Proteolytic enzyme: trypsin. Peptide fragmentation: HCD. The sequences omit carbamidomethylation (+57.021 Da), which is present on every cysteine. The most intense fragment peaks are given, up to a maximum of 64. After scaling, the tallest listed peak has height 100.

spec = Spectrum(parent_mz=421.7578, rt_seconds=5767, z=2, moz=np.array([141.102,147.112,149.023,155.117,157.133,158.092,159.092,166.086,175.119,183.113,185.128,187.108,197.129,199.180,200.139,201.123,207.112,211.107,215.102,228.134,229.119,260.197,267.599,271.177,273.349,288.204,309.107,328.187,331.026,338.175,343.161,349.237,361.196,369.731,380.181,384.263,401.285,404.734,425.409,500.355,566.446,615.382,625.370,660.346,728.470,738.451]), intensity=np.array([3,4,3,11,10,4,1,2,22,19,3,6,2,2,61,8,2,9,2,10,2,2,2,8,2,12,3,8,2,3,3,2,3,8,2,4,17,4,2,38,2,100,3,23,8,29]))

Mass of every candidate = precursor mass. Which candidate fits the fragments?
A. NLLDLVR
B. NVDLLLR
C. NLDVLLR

(C)

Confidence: firm
Ion assignments:
- 615.382: y5
- 200.139: a2
- 500.355: y4
- 175.119: y1
- 401.285: y3
- 288.204: y2
- 228.134: b2
- 211.107: b2-NH3
- 201.123: int(LD-CO)
- 728.470: y6
- 328.187: int(LDV)
- 271.177: y2-NH3
- 187.108: int(DV-CO)
- 384.263: y3-NH3
- 158.092: y1-NH3
- 343.161: b3
- 215.102: int(DV)
- 229.119: int(LD)